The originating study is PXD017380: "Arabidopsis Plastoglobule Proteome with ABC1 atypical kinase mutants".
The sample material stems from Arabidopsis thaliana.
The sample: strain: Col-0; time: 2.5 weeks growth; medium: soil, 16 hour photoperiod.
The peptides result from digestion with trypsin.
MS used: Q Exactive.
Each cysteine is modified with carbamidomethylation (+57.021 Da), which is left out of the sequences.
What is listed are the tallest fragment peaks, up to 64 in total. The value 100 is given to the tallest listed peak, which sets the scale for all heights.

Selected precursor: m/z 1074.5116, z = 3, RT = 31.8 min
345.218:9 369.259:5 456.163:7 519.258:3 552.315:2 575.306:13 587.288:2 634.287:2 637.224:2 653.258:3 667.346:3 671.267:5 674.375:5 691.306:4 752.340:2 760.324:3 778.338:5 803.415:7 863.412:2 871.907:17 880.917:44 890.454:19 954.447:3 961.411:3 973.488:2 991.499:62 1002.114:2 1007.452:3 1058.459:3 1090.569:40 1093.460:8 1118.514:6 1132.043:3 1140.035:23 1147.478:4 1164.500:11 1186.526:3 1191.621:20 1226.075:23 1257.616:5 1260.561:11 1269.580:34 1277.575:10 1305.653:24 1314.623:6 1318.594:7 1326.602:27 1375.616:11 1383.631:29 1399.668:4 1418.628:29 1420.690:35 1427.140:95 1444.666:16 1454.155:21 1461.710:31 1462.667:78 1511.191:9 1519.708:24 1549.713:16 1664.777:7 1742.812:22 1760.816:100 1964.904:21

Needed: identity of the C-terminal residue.
K, that is, lysine.

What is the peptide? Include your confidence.
AILASNNSGDGKEGFPNEDNTVTSEVTETPK - almost certain

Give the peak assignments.
mz,ion
345.218,y3
552.315,b6-H2O
575.306,y5
667.346,b7-NH3
671.267,PNEDNT internal
674.375,y6
803.415,y7
871.907,y16-H2O++
880.917,y16++
890.454,y8
954.447,y17++
973.488,y9-H2O
991.499,y9
1007.452,b20-NH3++
1090.569,y10
1140.035,y21++
1191.621,y11
1226.075,y23++
1257.616,b13
1260.561,y24-H2O++
1269.580,y24++
1305.653,y12
1314.623,b14
1326.602,y25++
1383.631,y26++
1418.628,y27-NH3++
1420.690,y13
1427.140,y27++
1444.666,b15-NH3
1454.155,y28-NH3++
1461.710,b15
1462.667,y28++
1549.713,y14
1742.812,y16-H2O
1760.816,y16
1964.904,y18

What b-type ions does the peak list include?
b13, b14 and b15.

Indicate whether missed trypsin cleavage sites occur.
It contains 1, located after K12.